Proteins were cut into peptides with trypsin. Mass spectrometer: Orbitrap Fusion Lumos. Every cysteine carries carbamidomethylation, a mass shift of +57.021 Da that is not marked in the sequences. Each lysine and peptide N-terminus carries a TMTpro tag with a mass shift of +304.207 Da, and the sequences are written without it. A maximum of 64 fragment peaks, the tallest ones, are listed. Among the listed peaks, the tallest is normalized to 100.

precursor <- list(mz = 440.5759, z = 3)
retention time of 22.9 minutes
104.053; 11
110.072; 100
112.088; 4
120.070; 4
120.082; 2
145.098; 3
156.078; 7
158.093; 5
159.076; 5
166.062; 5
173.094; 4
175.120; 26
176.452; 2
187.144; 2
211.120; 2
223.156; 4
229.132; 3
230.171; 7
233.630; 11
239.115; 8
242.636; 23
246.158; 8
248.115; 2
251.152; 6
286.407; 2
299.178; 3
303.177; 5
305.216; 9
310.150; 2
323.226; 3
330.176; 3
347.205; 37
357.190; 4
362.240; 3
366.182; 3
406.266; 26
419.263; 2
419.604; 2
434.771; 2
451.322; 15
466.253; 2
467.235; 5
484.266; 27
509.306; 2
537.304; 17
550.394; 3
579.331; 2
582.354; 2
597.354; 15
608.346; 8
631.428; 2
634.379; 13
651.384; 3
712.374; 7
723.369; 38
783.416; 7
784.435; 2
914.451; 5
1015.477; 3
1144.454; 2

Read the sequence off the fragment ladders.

The precursor has m/z 440.5759 and charge 3+, which gives a neutral mass of 1318.706 Da.

Reading the y ions from the C-terminus, with water plus a proton (19.018) as the start:
y1 175.120: +156.102 = R
y2 246.158: +71.038 = A
y3 347.205: +101.047 = T
y4 484.266: +137.061 = H
y5 597.354: +113.088 = L/I
y6 712.374: +115.020 = D
y7 783.416: +71.042 = A
y8 914.451: +131.035 = M
Going from the last y ion to the whole peptide (MH+): 405.26 = T with the terminal +304.21

b ladder as read from the N-terminus, with a proton (1.007) as the base:
b1 406.266: +405.259 = T with the terminal +304.21
b2 537.304: +131.038 = M
b3 608.346: +71.042 = A
b4 723.369: +115.023 = D

The peptide TMADLHTAR is the match, with a theoretical mass of 1318.699 Da. The mass differences alone cannot distinguish L from I.

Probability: 99%
Interpreted peaks:
110.072: Imm-H
723.369: b4+
347.205: y3+
484.266: y4+
175.120: y1+
406.266: b1+
242.636: y4++
537.304: b2+
597.354: y5+
104.053: Imm-M
233.630: y4-H2O++
305.216: tag ion
608.346: b3+
239.115: internal HT
246.158: y2+
712.374: y6+
783.416: y7+
251.152: internal LH
914.451: y8+
158.093: y1-NH3+
467.235: y4-NH3+
112.088: Imm-R-NH3
223.156: internal LH-CO
173.094: internal TA
299.178: y5++
145.098: internal TA-CO
229.132: y2-NH3+
330.176: y3-NH3+
579.331: y5-H2O+
466.253: y4-H2O+
211.120: internal HT-CO
509.306: a2+
310.150: internal HTA